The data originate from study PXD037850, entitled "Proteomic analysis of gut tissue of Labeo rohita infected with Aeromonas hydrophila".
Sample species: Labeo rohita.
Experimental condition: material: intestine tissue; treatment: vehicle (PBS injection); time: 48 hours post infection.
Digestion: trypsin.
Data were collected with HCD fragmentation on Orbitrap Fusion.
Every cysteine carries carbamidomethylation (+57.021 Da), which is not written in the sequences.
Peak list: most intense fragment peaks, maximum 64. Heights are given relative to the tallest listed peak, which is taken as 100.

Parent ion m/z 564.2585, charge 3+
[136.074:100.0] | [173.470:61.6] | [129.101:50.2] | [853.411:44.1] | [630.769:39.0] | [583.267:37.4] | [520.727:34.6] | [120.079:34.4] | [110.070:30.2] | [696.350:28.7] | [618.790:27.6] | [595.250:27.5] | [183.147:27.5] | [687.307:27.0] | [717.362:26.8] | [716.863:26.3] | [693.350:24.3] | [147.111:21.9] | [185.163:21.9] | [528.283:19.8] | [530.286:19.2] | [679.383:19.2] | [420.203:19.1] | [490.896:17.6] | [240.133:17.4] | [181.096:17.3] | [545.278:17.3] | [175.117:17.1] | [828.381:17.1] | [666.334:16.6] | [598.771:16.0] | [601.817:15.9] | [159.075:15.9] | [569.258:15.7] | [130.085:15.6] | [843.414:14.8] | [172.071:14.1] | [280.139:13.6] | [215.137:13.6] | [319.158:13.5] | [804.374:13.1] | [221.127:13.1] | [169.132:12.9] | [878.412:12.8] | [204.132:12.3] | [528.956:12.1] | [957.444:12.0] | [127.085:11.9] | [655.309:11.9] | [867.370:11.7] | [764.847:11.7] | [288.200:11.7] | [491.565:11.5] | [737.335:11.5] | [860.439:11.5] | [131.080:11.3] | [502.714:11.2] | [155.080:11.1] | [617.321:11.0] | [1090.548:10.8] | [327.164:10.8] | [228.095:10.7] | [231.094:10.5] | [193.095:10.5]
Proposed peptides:
  YGPIAGGAHGEDM[+15.9949]FPR - 90%
Elemental formula: C74H107N21O23S; Matched intensity: 27%; Neutral mass: 1689.754 Da; Order not fixed by the main ion series: Y1-G2, G6-A8, G10-P15
Peak annotations:
y1	175.117
y7	867.370
y8++	502.714
y11++	595.250
y12++	630.769
y13++	687.307
y14+++	490.896
y12-CH4SO++	598.771
y13-CH4SO++	655.309
a2	193.095
imm(H)	110.070
imm(F)	120.079
imm(Y)	136.074